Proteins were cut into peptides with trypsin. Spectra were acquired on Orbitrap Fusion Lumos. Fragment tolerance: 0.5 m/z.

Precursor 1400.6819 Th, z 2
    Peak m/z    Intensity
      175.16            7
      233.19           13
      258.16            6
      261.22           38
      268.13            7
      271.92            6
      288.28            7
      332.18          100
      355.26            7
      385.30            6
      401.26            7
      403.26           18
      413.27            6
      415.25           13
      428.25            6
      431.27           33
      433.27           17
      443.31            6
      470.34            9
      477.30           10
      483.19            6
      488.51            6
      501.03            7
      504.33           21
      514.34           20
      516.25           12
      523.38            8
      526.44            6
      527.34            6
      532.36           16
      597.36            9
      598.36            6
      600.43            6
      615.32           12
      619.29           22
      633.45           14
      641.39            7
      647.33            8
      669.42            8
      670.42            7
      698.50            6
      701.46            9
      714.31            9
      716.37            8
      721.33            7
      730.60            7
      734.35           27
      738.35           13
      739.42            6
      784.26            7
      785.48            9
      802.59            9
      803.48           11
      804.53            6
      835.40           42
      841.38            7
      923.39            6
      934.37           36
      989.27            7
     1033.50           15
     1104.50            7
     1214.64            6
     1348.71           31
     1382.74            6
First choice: M[+15.9949]IAVTTTSGTGSEVTPFAVVTDDATGQK
Match probability: 90%
Other possibilities: M[+15.9949]VAITTTSGTGSEVTPFAVVTDDATGQK (5%)
Modifications: oxidation on M1; Precursor error: +0.3 ppm; Explained intensity: 65%; Bonds covered: 12 of 27; Observed mass: 2799.349 Da; Stretches of unproven order: M1-I2, A3-V4, T7-T15, P16-F17, T21-D22, T25-K28
Matched peaks (first sequence): {"233.19": "a2", "258.16": "y2-NH3", "261.22": "b2", "332.18": "y3 or b3", "403.26": "a4", "413.27": "b4-H2O", "415.25": "y4-H2O", "431.27": "b4", "433.27": "y4", "504.33": "y5", "514.34": "b5-H2O", "532.36": "b5", "615.32": "b6-H2O", "619.29": "y6", "633.45": "b6", "716.37": "b7-H2O or y7-H2O", "734.35": "y7 or b7", "803.48": "b8-H2O", "804.53": "b8-H2O isotope", "835.40": "y8", "934.37": "y9", "1033.50": "y10", "1104.50": "y11", "1348.71": "y13"}